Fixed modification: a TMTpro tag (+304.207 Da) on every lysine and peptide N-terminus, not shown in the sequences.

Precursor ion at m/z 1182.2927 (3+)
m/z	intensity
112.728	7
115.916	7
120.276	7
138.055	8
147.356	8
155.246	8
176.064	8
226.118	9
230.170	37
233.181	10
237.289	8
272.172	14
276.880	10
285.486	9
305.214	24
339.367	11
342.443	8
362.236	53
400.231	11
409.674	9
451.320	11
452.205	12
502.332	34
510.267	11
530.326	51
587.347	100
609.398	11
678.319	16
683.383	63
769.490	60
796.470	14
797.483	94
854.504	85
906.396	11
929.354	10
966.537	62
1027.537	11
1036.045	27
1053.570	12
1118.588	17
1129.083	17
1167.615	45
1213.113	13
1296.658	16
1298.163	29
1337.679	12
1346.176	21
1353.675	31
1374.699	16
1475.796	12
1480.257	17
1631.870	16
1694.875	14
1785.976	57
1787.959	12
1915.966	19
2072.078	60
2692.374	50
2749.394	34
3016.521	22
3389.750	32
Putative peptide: unknown
Precursor neutral mass: 3543.856 Da

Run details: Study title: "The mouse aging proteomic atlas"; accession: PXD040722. Taxonomy: Mus musculus. Sample details: strain: C57BL/6J; genotype: wild type; mixed in run: ages 6, 15, 24 and 30 months. The proteins had been digested by trypsin. Mass spectrometer used: Orbitrap Fusion Lumos.